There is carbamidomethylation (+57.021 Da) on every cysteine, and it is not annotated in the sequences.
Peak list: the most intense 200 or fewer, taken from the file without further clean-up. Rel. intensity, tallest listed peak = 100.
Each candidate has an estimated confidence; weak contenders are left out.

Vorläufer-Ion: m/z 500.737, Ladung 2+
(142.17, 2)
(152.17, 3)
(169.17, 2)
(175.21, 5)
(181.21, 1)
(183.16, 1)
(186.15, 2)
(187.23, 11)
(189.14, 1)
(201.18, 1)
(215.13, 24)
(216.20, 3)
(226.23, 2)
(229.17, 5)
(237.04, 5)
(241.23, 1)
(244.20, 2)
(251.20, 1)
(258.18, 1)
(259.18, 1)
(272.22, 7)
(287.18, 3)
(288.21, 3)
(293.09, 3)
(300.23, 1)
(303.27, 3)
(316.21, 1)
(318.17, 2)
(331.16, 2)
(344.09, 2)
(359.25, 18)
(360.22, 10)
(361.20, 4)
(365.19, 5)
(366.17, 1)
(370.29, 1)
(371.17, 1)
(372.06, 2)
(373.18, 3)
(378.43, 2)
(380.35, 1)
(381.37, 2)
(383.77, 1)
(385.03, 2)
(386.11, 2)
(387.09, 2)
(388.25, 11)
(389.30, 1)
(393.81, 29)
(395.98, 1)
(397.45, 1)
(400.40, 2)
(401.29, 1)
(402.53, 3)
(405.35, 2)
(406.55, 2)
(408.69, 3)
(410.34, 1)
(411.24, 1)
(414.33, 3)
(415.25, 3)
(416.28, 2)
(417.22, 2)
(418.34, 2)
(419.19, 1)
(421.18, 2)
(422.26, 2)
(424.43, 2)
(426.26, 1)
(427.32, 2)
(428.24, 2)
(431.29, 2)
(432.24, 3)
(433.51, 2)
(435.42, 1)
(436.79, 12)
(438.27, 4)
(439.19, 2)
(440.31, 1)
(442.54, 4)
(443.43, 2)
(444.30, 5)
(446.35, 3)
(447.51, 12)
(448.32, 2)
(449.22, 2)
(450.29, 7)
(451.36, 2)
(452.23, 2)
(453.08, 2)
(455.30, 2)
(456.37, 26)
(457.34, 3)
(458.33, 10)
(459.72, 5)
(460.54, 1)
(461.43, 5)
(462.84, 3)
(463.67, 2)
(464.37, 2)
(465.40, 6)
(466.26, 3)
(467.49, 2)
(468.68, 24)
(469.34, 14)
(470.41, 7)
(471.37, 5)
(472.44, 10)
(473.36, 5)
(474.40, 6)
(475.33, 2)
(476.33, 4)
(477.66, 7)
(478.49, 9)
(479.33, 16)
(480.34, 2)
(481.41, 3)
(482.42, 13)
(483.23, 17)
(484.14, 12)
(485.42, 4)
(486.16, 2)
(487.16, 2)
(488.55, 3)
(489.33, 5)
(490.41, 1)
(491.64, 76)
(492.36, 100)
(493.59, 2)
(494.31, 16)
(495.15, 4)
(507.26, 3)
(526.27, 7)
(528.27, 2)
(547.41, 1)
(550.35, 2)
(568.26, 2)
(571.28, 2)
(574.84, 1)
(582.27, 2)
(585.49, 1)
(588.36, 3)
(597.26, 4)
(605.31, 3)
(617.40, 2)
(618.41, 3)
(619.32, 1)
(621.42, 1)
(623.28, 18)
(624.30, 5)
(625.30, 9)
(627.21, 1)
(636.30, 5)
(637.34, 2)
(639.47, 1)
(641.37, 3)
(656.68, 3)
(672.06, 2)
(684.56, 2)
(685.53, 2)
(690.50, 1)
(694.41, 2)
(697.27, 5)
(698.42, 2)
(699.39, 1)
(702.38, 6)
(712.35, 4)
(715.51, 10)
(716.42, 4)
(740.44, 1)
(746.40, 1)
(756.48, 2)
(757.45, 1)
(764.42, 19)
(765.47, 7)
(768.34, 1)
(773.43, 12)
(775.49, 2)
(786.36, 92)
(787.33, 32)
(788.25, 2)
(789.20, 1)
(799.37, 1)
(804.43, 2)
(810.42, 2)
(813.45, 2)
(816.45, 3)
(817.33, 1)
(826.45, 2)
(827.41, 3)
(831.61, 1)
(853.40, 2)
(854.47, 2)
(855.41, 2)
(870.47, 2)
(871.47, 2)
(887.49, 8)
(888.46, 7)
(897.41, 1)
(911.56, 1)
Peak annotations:
187.23: a2
215.13: b2
237.04: y2
365.19: y3
366.17: y3 isotope
393.81: y6 2+
456.37: b7 2+
489.33: b4-H2O
490.41: b4-H2O isotope
491.64: p-H2O 2+
494.31: y4
495.15: y4 isotope
507.26: b4
605.31: y5-H2O
623.28: y5
624.30: y5 isotope
636.30: b5
637.34: b5 isotope
764.42: b6
765.47: b6 isotope
786.36: y6
787.33: y6 isotope
887.49: y7
Plausible peptides: {"LTYEEKM(+15.99)A": "secure, 99%"}
Matched intensity: 36% | Measured neutral mass: 999.459 Da | Stretches of unproven order: none

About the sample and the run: Fragmentation was carried out by CID, with Orbitrap Fusion ETD as the instrument. Fragment tolerance: 0.5 m/z. Material: synthetic peptides.